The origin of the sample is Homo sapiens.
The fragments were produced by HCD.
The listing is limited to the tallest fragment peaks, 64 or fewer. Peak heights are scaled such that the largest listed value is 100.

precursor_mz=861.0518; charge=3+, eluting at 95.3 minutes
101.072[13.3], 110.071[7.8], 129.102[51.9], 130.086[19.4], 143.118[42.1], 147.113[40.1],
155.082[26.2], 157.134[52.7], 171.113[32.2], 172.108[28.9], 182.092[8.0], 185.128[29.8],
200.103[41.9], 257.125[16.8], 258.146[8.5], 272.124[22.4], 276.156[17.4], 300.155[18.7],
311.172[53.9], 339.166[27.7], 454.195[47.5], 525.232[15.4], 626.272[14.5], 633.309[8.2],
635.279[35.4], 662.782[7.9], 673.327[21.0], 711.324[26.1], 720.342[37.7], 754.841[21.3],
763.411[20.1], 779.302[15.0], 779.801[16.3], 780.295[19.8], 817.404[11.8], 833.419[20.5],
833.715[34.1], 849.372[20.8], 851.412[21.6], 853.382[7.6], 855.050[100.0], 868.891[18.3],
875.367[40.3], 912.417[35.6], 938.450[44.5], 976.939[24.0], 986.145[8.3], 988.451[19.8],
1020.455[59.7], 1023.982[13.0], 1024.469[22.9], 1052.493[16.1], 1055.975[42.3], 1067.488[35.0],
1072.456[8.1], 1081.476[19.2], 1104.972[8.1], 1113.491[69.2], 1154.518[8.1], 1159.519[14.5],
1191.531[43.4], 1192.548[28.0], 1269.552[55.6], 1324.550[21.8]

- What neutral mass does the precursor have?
  2580.134 Da, found by subtracting 1.00728 from the m/z and multiplying the difference by 3.

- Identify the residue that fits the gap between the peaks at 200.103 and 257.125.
  The interval measures 57.022 and matches glycine (G), residue mass 57.021.

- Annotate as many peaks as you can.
  101.072 → a1
110.071 → imm. H
129.102 → y1-18
130.086 → y1-17
147.113 → y1
172.108 → a2
182.092 → b2-18
200.103 → b2
257.125 → b3
272.124 → internal GVD
339.166 → b4-17
454.195 → b5-17
525.232 → b6-17
673.327 → y12(2+)
763.411 → y6
855.050 → p-18(3+)
868.891 → y15(2+)
912.417 → y16(2+)
976.939 → y17(2+)
988.451 → y18-64(2+)
1020.455 → y18(2+)
1052.493 → y9
1055.975 → y19(2+)
1104.972 → y20-17(2+)
1113.491 → y20(2+)
1154.518 → y21-17(2+)
1191.531 → y22(2+)

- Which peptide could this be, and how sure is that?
  QAGVDASESFEDVGHSSDAREM(ox)LK, probability 99%

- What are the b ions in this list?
  b2 and b3.

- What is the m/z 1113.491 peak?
  Ion: y20(2+). m/z: 1113.491. Corresponds to the last 20 residues (DASESFEDVGHSSDAREMLK), charge 2+.

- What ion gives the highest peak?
  At m/z 855.050: p-18(3+), corresponding to the whole peptide after loss of water.